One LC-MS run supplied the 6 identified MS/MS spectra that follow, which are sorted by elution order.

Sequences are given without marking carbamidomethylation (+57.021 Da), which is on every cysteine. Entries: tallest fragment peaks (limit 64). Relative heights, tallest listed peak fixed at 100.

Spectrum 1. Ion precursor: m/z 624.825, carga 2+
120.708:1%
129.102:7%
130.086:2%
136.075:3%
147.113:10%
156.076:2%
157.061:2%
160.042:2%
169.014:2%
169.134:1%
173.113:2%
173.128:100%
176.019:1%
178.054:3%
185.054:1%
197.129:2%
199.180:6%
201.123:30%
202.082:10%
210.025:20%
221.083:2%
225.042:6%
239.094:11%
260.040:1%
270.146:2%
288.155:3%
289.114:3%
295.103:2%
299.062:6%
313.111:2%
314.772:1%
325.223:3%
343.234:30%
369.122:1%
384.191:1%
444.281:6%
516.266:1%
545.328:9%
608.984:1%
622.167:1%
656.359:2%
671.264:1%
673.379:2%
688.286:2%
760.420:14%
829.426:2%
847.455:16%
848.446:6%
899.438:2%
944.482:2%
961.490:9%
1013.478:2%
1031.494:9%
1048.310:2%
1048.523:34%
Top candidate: SLSNSSQTTPVK
Certainty: near certain, 99%
Modifications: none
Calculated monoisotopic mass: 1247.6357 Da
Intensity explained: 75%
Backbone bonds with an ion: 9 of 11
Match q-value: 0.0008
Organism: Dictyostelium discoideum
Order taken from the database: S1-L2, P10-V11
Assignments: y1-H2O (129.10); y1-NH3 (130.09); y1 (147.11); internal PV-CO (169.13); a2 (173.13); internal PV (197.13); b2 (201.12); internal SN (202.08); b3-H2O (270.15); b3 (288.16); internal SNS (289.11); y3-H2O (325.22); y3 (343.23); b4-H2O (384.19); y4 (444.28); y5 (545.33); y6-NH3 (656.36); y6 (673.38); y7 (760.42); y8 (847.46); y9 (961.49); y10-NH3 (1031.49); y10 (1048.52)

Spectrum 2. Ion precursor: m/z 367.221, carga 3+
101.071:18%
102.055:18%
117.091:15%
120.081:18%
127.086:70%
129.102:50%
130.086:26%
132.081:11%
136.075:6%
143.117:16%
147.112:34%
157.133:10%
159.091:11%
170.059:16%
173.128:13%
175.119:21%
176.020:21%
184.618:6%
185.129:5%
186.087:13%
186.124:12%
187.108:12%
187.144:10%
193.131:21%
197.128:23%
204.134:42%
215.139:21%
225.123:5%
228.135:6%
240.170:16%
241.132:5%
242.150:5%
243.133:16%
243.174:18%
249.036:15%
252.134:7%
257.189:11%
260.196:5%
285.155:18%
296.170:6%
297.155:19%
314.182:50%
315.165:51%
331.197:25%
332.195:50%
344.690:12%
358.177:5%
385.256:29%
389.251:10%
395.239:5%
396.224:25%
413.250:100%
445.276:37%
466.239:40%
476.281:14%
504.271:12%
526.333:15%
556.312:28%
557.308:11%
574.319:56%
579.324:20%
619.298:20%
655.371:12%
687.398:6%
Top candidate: KGQVLEIQGK
Certainty: near certain, 99%
Modifications: none
Calculated monoisotopic mass: 1098.6397 Da
Intensity explained: 59%
Backbone bonds with an ion: 8 of 9
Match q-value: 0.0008
Organism: Dictyostelium discoideum
Order taken from the database: K1-G2
Assignments: immonium Q (101.07); immonium E (102.06); y1-H2O (129.10); y1-NH3 (130.09); y1 (147.11); internal GQ (186.09); b2 (186.12); y2-NH3 (187.11); y2 (204.13); internal LE-CO (215.14); internal LE-H2O (225.12); internal QV (228.14); internal IQ (242.15); internal LE (243.13); internal GQV (285.16); b3-H2O (296.17); b3-NH3 (297.16); b3 (314.18); y3-NH3 (315.17); y3 (332.20); a4 (385.26); b4-H2O (395.24); b4-NH3 (396.22); b4 (413.25); y4 (445.28); b5 (526.33); y5-H2O (556.31); y5 (574.32); b6 (655.37); y6 (687.40)

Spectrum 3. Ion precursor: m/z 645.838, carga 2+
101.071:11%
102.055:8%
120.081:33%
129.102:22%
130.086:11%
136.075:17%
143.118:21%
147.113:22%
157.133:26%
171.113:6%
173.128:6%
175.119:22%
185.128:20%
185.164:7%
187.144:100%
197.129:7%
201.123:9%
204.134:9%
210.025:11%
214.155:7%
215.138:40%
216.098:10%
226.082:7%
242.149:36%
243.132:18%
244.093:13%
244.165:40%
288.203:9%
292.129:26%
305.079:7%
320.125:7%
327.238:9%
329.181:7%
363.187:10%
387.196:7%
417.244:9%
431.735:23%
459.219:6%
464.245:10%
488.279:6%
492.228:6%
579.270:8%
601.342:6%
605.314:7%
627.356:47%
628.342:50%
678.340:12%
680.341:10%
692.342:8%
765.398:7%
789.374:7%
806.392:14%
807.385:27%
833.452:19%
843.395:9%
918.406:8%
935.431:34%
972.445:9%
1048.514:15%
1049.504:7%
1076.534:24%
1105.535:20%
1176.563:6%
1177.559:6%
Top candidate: TINEGGFQSIPK
Certainty: very likely, 90%
Modifications: none
Calculated monoisotopic mass: 1289.6616 Da
Intensity explained: 35%
Backbone bonds with an ion: 5 of 11
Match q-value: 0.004
Organism: Dictyostelium discoideum
Order taken from the database: T1-I2, G5-I10
Assignments: immonium Q (101.07); immonium E (102.06); immonium F (120.08); y1-H2O (129.10); y1-NH3 (130.09); y1 (147.11); a2 (187.14); b2-H2O (197.13); b2 (215.14); internal EGG-H2O (226.08); internal EGG (244.09); y2 (244.17); b3 (329.18); y8 (833.45); y10 (1076.53)
Further peaks fit a co-eluting peptide: LAGLENSLESEK [z=2] - b2 (185.13); b3 (242.15); y3 (363.19); y4 (492.23); y5 (605.31); y6 (692.34); y7 (806.39); y8 (935.43); y9 (1048.51); y10 (1105.54)

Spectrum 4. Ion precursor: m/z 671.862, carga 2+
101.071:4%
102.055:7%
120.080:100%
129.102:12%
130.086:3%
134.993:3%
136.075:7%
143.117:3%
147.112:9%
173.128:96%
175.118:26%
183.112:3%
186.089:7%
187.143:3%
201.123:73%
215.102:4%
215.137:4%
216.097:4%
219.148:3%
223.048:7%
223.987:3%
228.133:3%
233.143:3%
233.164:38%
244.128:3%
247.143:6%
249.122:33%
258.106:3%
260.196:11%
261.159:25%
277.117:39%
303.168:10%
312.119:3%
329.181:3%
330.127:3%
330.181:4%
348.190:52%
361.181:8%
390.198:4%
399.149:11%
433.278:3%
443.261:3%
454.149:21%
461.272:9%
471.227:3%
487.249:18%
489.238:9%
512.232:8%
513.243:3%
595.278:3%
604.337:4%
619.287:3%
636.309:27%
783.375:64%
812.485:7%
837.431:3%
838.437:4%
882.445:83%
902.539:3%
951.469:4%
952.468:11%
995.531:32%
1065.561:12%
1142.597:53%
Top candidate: TVFIVFFQGER
Certainty: near certain, 99%
Modifications: none
Calculated monoisotopic mass: 1341.7081 Da
Intensity explained: 71%
Backbone bonds with an ion: 8 of 10
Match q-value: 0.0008
Organism: Dictyostelium discoideum
Order taken from the database: T1-V2, G9-E10
Assignments: immonium Q (101.07); immonium E (102.06); immonium F (120.08); a2 (173.13); y1 (175.12); b2-H2O (183.11); b2 (201.12); internal VF-CO (219.15); internal FI-CO (233.16); internal VF (247.14); internal FI (261.16); b3-H2O (330.18); b3 (348.19); y3 (361.18); a4 (433.28); b4-H2O (443.26); b4 (461.27); y4-H2O (471.23); y4 (489.24); y5-NH3 (619.29); y5 (636.31); y6 (783.38); y7 (882.45); y8 (995.53); y9 (1142.60)

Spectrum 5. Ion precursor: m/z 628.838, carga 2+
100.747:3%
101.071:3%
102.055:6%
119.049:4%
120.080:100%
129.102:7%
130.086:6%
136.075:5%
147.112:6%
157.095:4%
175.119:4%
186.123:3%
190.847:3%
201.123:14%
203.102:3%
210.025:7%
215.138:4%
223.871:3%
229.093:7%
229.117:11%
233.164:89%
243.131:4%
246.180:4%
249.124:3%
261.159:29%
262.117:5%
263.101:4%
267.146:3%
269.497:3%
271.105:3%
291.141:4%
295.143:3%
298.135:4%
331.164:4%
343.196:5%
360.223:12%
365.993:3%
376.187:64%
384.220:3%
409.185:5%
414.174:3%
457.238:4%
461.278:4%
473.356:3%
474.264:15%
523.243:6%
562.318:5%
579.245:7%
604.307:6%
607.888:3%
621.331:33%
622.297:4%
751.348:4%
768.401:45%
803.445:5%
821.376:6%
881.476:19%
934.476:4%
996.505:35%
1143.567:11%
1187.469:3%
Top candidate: IFDIFFNNVK
Certainty: near certain, 99%
Modifications: none
Calculated monoisotopic mass: 1255.6601 Da
Intensity explained: 80%
Backbone bonds with an ion: 9 of 9
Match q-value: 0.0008
Organism: Dictyostelium discoideum
Order taken from the database: none
Assignments: immonium F (120.08); y1-H2O (129.10); y1-NH3 (130.09); y1 (147.11); internal DI-CO (201.12); internal NN (229.09); internal DI (229.12); a2 (233.16); y2 (246.18); b2 (261.16); internal FN (262.12); internal FD (263.10); internal FF-CO (267.15); internal FF (295.14); y3-NH3 (343.20); y3 (360.22); b3 (376.19); internal FFN (409.19); y4-NH3 (457.24); y4 (474.26); y5-NH3 (604.31); y5 (621.33); y6 (768.40); y7 (881.48); y8 (996.51); y9 (1143.57)

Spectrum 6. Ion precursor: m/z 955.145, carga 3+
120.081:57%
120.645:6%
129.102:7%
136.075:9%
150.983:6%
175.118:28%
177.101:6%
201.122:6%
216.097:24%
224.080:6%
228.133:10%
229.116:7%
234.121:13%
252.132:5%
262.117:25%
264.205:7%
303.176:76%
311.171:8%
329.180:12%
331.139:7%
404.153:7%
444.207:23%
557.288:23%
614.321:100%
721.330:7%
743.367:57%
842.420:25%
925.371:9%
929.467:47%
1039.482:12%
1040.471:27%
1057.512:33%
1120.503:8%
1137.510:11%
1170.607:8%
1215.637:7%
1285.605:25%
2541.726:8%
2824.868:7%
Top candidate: NFSFNSNNLVITNIDIQSVEPVDQR
Certainty: very likely, 90%
Modifications: none
Calculated monoisotopic mass: 2862.4148 Da
Intensity explained: 77%
Backbone bonds with an ion: 11 of 24
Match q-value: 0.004
Organism: Dictyostelium discoideum
Order taken from the database: N1-F2, S3-N8, L9-V10, I11-D15, P21-D23
Assignments: immonium F (120.08); y1 (175.12); internal ID-CO (201.12); internal TN (216.10); internal NL (228.13); internal ID (229.12); a2 (234.12); b2 (262.12); y2 (303.18); internal ITN-H2O (311.17); internal ITN (329.18); b3-H2O (331.14); internal TNID (444.21); y5 (614.32); y6 (743.37); y7 (842.42); b8 (925.37); y8 (929.47); y9 (1057.51); b10-NH3 (1120.50); b10 (1137.51); y10 (1170.61)

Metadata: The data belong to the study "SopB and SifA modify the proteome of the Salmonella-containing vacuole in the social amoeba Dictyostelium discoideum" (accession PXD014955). Species in the dataset: Dictyostelium discoideum and Salmonella enterica subsp. enterica serovar Typhimurium str. 14028S. The sample: fraction: gel slice 5. Proteolytic enzyme: trypsin. How were the spectra acquired? On Q Exactive, using HCD.